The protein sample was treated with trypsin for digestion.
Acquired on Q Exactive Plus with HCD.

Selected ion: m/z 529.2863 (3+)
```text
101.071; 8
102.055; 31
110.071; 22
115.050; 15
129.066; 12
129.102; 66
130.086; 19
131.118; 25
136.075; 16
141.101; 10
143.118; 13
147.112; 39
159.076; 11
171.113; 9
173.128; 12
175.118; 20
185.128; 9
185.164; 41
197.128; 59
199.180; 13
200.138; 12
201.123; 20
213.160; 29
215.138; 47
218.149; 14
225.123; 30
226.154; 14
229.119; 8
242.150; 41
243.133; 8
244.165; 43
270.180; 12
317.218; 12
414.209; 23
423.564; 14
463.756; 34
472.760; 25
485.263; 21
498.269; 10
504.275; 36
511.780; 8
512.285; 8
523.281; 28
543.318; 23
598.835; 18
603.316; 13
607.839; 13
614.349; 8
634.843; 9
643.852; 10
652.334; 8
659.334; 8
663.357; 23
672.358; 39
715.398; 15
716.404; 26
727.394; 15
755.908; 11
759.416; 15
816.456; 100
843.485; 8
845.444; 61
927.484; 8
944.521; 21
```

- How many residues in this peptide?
  Number of residues: 12.

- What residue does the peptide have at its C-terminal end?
  K, that is, lysine.

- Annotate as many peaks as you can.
    129.102 y1-H2O
  215.138 a2
  244.165 y2
  672.358 y10^2+
  147.112 y1
  102.055 a1
  225.123 b2-H2O
  523.281 precursor-H2O^3+
  543.318 y8^2+
  663.357 y10-H2O^2+
  130.086 y1-NH3
  598.835 y9-H2O^2+
  715.398 y6
  226.154 y2-H2O
  607.839 y9^2+
  243.133 b2
  101.071 immonium Q
  614.349 y5
  843.485 y7

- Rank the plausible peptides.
  EIEEK(gg)KTELQPK
Certainty: 0.90
Not ruled out: EIEEKK(gg)TELQPK [0.10]
The fragments leave the site open.

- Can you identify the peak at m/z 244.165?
  Peak m/z 244.165 -> y2: the last 2 residues (PK), charge 1+.

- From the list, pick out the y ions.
  y1, y2, y5, y6, y7, y8, y9 and y10.

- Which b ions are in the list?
  b2.

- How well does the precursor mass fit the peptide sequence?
  Calc. m/z 529.2859, error +0.7 ppm.